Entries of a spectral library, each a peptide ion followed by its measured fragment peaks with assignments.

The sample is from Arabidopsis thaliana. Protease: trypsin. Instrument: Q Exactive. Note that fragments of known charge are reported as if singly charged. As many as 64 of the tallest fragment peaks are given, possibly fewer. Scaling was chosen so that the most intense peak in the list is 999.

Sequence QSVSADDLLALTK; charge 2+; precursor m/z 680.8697
m/z 122.081: 94
m/z 129.102: 90 y1-H2O
m/z 131.356: 57
m/z 147.112: 62 y1
m/z 155.768: 60
m/z 159.808: 52
m/z 169.540: 52
m/z 188.102: 160 a2
m/z 198.087: 163 b2-H2O
m/z 199.179: 62
m/z 201.123: 116
m/z 225.041: 164
m/z 231.589: 64
m/z 233.163: 68
m/z 239.093: 283
m/z 244.785: 72
m/z 248.159: 159 y2
m/z 273.254: 75
m/z 274.335: 81
m/z 276.388: 80
m/z 288.137: 104
m/z 297.154: 86 b3-H2O
m/z 299.060: 164
m/z 316.094: 130
m/z 335.339: 86
m/z 367.160: 141
m/z 385.169: 94 b4-NH3
m/z 432.279: 154 y4
m/z 458.117: 179
m/z 603.323: 348
m/z 639.324: 331
m/z 667.322: 588
m/z 716.406: 156
m/z 820.678: 100
m/z 888.499: 563 y8
m/z 959.534: 264 y9
m/z 1046.570: 754 y10
m/z 1145.636: 256 y11
m/z 1342.720: 999
Est. probability: 99%